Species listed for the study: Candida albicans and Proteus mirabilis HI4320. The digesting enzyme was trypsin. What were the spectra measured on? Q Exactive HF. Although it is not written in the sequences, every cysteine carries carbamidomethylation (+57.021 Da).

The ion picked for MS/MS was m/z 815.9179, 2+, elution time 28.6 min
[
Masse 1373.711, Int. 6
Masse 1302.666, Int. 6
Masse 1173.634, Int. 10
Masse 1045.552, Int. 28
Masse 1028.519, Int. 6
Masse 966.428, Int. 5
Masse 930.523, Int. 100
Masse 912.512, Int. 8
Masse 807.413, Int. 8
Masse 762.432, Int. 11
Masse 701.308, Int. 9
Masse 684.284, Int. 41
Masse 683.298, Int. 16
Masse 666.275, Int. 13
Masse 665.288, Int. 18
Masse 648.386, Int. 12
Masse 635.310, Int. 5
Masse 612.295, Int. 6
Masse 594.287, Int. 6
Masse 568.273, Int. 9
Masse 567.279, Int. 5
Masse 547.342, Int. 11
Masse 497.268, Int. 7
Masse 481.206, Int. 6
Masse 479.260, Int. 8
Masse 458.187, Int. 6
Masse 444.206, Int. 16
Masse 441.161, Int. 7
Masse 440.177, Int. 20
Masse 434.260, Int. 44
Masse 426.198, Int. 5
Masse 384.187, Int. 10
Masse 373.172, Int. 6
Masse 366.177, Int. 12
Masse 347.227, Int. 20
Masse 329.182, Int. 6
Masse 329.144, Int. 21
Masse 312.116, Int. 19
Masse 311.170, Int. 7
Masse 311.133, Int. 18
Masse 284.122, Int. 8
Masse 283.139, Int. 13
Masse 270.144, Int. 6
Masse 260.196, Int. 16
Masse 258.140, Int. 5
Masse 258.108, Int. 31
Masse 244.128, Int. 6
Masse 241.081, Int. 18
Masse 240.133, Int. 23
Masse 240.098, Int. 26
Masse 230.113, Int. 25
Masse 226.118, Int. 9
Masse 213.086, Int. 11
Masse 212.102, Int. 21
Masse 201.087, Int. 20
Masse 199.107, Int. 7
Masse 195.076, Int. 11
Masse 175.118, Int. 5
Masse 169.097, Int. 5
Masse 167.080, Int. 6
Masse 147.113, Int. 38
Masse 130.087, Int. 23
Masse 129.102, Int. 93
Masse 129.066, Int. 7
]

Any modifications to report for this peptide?
No, nothing to report.

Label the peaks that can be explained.
m/z 147.11: y1 +K
m/z 260.20: y2 +I
m/z 347.23: y3 +S
m/z 434.26: y4 +S
m/z 547.34: y5 +I
m/z 648.39: y6 +T
m/z 762.43: y7 +N
m/z 930.52: y9 +PA
m/z 1045.55: y10 +D
m/z 1173.63: y11 +K
m/z 1373.71: y13 +AE
m/z 258.11: b2 +QE
m/z 329.14: b3 +A
m/z 458.19: b4 +E
m/z 701.31: b6 +KD
m/z 129.10: y1-H2O
m/z 130.09: y1-NH3
m/z 912.51: y9-H2O
m/z 1028.52: y10-NH3
m/z 240.10: b2-H2O
m/z 241.08: b2-NH3
m/z 311.13: b3-H2O
m/z 312.12: b3-NH3
m/z 440.18: b4-H2O
m/z 441.16: b4-NH3
m/z 568.27: b5-H2O
m/z 683.30: b6-H2O
m/z 684.28: b6-NH3
m/z 426.20: b8-H2O++
m/z 230.11: a2
m/z 169.10: int(PA)
m/z 201.09: int(EA)
m/z 213.09: int(DP)
m/z 244.13: int(KD)
m/z 283.14: int(PAN)
m/z 284.12: int(DPA)
m/z 311.17: int(AEK-H2O)
m/z 329.18: int(AEK)
m/z 373.17: int(EKD)
m/z 384.19: int(PANT)
m/z 444.21: int(AEKD)
m/z 497.27: int(PANTI)

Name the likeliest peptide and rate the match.
QEAEKDPANTISSIK - 99%

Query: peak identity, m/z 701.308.
You are looking at b6 at m/z 701.308, which corresponds to the first 6 residues (QEAEKD), charge 1+.

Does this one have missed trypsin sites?
The peptide has 1, after K5.